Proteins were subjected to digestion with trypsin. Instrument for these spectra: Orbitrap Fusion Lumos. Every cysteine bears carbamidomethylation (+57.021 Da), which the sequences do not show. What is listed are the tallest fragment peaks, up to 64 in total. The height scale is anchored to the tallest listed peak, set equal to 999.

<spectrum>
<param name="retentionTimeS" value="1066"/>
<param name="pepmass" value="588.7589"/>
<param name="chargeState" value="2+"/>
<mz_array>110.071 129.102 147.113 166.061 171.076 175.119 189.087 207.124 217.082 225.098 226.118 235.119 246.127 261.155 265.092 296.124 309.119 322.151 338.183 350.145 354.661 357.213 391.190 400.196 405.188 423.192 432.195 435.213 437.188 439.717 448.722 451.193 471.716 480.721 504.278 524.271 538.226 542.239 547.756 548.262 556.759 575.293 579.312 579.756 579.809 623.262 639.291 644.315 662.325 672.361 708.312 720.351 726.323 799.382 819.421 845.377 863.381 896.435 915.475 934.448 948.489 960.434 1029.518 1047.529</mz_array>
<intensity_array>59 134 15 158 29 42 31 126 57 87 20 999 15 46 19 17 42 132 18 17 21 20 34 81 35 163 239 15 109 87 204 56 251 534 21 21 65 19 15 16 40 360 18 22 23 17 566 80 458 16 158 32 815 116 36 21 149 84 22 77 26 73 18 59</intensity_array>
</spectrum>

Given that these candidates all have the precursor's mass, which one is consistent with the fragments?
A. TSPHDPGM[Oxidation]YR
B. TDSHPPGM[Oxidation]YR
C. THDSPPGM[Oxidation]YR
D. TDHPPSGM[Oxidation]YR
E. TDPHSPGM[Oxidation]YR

Answer E: TDPHSPGM[Oxidation]YR.

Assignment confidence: 99%
Fragment matches: 110.071 imm H, 175.119 y(1), 189.087 a(2), 207.124 PH-28 internal, 217.082 b(2), 225.098 HS internal, 235.119 PH internal, 296.124 b(3)-18, 322.151 PHS internal, 338.183 y(2), 350.145 DPH internal, 354.661 y(6)-18^2, 400.196 y(7)-64^2, 423.192 y(7)-18^2, 432.195 y(7)^2, 448.722 y(8)-64^2, 451.193 b(4), 471.716 y(8)-18^2, 480.721 y(8)^2, 538.226 b(5), 542.239 y(4), 556.759 p-64^2, 575.293 y(5)-64, 579.756 p-18^2, 623.262 PHSPGM[Oxidation] internal, 639.291 y(5), 662.325 y(6)-64, 708.312 y(6)-18, 726.323 y(6), 799.382 y(7)-64, 845.377 y(7)-18, 863.381 y(7), 896.435 y(8)-64, 960.434 y(8)
Likely co-fragmented peptide: KLDVTDKDNK (2+), giving 147.113 y(1), 261.155 y(2), 357.213 b(3), 504.278 y(4), 672.361 b(6), 720.351 y(6), 819.421 y(7), 915.475 b(8), 934.448 y(8), 1029.518 b(9), 1047.529 y(9)